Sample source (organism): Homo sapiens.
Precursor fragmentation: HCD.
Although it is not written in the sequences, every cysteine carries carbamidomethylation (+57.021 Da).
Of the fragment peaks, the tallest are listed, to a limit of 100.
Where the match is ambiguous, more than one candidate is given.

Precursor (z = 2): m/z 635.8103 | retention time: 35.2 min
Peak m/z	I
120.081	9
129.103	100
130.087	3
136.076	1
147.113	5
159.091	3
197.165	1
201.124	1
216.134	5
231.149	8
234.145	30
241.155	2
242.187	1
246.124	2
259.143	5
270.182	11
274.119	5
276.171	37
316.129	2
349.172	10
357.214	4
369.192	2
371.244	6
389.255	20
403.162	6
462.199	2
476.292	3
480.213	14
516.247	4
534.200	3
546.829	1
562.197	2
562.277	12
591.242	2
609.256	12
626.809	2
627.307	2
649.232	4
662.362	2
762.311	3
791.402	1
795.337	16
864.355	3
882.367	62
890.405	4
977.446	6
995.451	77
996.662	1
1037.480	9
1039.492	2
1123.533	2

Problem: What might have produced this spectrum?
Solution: FKISWEMDSK
Estimated probability: 99%

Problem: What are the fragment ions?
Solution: y1-H2O+ 129.103, y8+ 995.451, y7+ 882.367, b2+ 276.171, y2+ 234.145, b3+ 389.255, y6+ 795.337, y4+ 480.213, y5+ 609.256, y9++ 562.277, y3+ 349.172, F immonium 120.081, b8+ 1037.480, int. SWE 403.162, b3-H2O+ 371.244, y8-H2O+ 977.446, y1+ 147.113, b2-NH3+ 259.143, y2-H2O+ 216.134, int. SW 274.119, int. ISWE 516.247, W immonium 159.091, b4+ 476.292, y7-H2O+ 864.355, y1-NH3+ 130.087, int. SWEM 534.200, int. WEMD 562.197, prec-H2O++ isotope 627.307, int. WE 316.129, int. SW-CO 246.124, prec-H2O++ 626.809, y5-H2O+ 591.242, y4-H2O+ 462.199, b5+ 662.362, int. KI 242.187, int. IS 201.124

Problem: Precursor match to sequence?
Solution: Calculated m/z: 635.8105; error: -0.2 ppm.